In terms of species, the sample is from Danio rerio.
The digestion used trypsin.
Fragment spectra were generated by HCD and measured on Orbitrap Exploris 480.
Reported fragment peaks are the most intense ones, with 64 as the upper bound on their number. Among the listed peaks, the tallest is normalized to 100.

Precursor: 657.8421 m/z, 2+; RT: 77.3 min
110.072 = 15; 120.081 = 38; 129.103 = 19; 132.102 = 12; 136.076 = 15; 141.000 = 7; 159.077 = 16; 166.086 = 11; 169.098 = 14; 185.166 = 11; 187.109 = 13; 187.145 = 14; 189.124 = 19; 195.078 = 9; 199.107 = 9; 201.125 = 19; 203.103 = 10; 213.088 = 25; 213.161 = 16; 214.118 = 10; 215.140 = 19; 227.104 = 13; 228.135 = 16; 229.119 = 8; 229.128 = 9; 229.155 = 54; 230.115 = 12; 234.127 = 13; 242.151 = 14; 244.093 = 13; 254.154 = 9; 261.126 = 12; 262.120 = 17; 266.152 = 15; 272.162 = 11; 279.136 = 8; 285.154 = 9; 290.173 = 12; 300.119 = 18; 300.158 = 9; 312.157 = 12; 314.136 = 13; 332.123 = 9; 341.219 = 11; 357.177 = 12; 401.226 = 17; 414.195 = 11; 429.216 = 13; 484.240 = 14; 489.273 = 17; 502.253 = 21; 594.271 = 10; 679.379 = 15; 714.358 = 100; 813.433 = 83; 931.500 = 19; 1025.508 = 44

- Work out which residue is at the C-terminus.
  Leucine or isoleucine, symbol L/I.

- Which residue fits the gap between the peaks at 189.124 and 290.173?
  Spacing 101.049 -> threonine (T), residue mass 101.048.

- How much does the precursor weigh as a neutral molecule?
  1313.670 Da, the result of (m/z minus 1.00728) times 2.

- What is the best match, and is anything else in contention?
  IMRPTDVPDTGL (confidence 99%)

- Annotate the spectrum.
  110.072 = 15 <?>; 120.081 = 38 <?>; 129.103 = 19 <?>; 132.102 = 12 <y1>; 136.076 = 15 <?>; 141.000 = 7 <?>; 159.077 = 16 <?>; 166.086 = 11 <?>; 169.098 = 14 <?>; 185.166 = 11 <?>; 187.109 = 13 <?>; 187.145 = 14 <?>; 189.124 = 19 <y2>; 195.078 = 9 <?>; 199.107 = 9 <?>; 201.125 = 19 <?>; 203.103 = 10 <?>; 213.088 = 25 <?>; 213.161 = 16 <?>; 214.118 = 10 <?>; 215.140 = 19 <?>; 227.104 = 13 <?>; 228.135 = 16 <?>; 229.119 = 8 <?>; 229.128 = 9 <?>; 229.155 = 54 <?>; 230.115 = 12 <?>; 234.127 = 13 <?>; 242.151 = 14 <?>; 244.093 = 13 <?>; 254.154 = 9 <?>; 261.126 = 12 <?>; 262.120 = 17 <?>; 266.152 = 15 <?>; 272.162 = 11 <y3-H2O>; 279.136 = 8 <?>; 285.154 = 9 <?>; 290.173 = 12 <y3>; 300.119 = 18 <?>; 300.158 = 9 <?>; 312.157 = 12 <internal-DVP>; 314.136 = 13 <internal-PTD>; 332.123 = 9 <?>; 341.219 = 11 <?>; 357.177 = 12 <?>; 401.226 = 17 <b3>; 414.195 = 11 <?>; 429.216 = 13 <?>; 484.240 = 14 <y5-H2O>; 489.273 = 17 <?>; 502.253 = 21 <y5>; 594.271 = 10 <?>; 679.379 = 15 <?>; 714.358 = 100 <b6>; 813.433 = 83 <b7>; 931.500 = 19 <?>; 1025.508 = 44 <b9>

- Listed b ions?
  b3, b6, b7 and b9.

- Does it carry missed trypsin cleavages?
  Missed sites: 0.

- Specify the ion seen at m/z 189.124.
  The ion y2 gives the peak at m/z 189.124; it corresponds to the last 2 residues (GL), charge 1+.

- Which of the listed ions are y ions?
  y1, y2, y3 and y5.